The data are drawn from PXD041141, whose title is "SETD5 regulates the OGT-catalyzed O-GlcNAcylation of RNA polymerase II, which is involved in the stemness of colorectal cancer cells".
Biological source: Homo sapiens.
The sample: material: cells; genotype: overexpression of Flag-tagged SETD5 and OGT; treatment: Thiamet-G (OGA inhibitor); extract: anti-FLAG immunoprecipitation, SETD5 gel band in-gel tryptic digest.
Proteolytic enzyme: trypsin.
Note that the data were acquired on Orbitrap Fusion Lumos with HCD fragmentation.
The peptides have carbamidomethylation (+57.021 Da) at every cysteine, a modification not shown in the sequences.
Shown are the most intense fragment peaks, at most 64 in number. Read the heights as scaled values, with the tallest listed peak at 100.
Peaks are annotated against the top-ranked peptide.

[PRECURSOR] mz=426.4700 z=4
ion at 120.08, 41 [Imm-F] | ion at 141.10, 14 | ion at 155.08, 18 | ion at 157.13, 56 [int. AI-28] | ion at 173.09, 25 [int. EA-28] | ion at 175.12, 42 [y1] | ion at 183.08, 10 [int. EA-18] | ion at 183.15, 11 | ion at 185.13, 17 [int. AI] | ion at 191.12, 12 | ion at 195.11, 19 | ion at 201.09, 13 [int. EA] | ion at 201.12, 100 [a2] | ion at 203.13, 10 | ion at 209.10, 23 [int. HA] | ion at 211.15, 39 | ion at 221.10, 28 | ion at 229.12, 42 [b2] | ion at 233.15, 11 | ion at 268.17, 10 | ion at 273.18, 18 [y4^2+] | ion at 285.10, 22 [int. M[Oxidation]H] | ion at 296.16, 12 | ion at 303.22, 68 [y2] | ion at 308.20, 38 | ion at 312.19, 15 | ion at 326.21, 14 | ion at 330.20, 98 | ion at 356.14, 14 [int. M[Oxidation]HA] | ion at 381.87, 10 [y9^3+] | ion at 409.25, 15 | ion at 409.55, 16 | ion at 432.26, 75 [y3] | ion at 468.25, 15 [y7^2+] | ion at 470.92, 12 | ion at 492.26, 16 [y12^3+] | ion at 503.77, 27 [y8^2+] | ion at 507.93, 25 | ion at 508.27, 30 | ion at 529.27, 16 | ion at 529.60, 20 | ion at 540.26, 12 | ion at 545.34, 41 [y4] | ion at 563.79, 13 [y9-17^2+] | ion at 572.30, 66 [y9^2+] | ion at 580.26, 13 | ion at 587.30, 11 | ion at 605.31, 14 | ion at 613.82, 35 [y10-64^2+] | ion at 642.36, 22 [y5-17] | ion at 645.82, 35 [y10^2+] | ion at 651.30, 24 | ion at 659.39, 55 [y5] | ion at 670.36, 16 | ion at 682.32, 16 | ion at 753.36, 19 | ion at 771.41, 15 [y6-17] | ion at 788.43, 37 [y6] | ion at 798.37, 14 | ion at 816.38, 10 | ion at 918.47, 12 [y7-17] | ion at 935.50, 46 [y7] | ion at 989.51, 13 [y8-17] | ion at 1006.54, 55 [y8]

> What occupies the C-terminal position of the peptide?
Arginine, written R.

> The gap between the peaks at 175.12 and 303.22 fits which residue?
Between the peaks lies a gap of 128.10, matching lysine (K), for which the residue mass is 128.09.

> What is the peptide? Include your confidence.
VEAIM[Oxidation]HAFENLEKR
Match confidence: secure
Competing matches: none

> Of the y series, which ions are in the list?
y1, y2, y3, y4, y5, y6, y7, y8, y9, y10 and y12.